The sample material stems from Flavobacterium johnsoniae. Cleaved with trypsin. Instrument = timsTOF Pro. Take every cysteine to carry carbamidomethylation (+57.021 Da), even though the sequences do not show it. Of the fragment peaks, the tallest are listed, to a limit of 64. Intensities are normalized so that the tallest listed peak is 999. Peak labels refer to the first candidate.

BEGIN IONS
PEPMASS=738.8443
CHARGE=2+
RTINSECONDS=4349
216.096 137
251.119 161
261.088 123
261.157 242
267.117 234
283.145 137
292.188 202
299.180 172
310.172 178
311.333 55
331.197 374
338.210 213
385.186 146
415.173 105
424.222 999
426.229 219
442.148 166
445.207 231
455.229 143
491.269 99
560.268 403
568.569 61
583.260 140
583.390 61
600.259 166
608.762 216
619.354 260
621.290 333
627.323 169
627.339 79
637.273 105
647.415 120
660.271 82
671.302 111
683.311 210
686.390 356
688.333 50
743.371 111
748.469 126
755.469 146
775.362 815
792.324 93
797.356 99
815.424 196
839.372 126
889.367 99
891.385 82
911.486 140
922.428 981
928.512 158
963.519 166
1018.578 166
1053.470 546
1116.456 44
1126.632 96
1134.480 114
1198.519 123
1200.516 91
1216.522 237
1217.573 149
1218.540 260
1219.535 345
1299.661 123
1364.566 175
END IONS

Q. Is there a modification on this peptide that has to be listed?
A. Modifications to report: none.

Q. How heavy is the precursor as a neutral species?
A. 1475.674 Da, the result of (m/z minus 1.00728) times 2.

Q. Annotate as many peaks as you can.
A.
| m/z | ion |
|---|---|
| 310.172 | y2 +YK |
| 560.268 | y4 +SY |
| 688.333 | y5 +Q |
| 775.362 | y6 +S |
| 922.428 | y7 +F |
| 1053.470 | y8 +M |
| 1216.522 | y9 +Y |
| 608.762 | y9^2+ |
| 261.157 | b2 +LF |
| 424.222 | b3 +Y |
| 455.229 | y3-18 |
| 671.302 | y5-17 |
| 1198.519 | y9-18 |
| 600.259 | y9-17^2+ |

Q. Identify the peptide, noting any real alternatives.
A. LFYMFSQSYYK
Est. probability: 0.99

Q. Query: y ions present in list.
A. y2, y4, y5, y6, y7, y8 and y9.

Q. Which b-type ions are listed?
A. b2 and b3.